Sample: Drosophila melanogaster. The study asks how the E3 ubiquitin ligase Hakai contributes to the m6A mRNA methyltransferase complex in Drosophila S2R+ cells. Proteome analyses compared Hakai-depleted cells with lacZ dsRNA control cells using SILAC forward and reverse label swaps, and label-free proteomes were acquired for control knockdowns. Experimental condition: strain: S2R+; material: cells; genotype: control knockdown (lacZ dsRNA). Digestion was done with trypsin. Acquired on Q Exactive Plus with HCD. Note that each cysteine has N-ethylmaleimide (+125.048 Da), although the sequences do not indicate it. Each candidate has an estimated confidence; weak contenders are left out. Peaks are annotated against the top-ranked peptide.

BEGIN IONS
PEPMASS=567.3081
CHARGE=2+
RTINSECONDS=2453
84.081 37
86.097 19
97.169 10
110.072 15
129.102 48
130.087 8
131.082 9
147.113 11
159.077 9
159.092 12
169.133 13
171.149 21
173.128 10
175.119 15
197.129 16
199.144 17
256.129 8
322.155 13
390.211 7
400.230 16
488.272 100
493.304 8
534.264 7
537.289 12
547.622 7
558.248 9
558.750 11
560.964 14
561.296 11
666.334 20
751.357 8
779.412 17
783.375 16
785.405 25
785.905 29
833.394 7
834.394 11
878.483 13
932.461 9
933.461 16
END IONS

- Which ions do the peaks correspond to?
  y1 = 175.119 | y3 = 400.230 | y4 = 537.289 | y5 = 666.334 | y6 = 779.412 | y6++ = 390.211 | y7 = 878.483 | y8++ = 488.272 | b2 = 159.077 | b3 = 256.129 | a2 = 131.082 | imm L/I = 86.097 | imm H = 110.072

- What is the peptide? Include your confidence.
    SAPVLEHPQR (prob. 99%)

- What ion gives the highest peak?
  Identity of m/z 488.272: y8++ - the last 8 residues (PVLEHPQR), charge 2+.

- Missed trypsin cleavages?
  None were missed.

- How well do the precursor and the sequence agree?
  Error +2.4 ppm vs. calculated m/z 567.3067.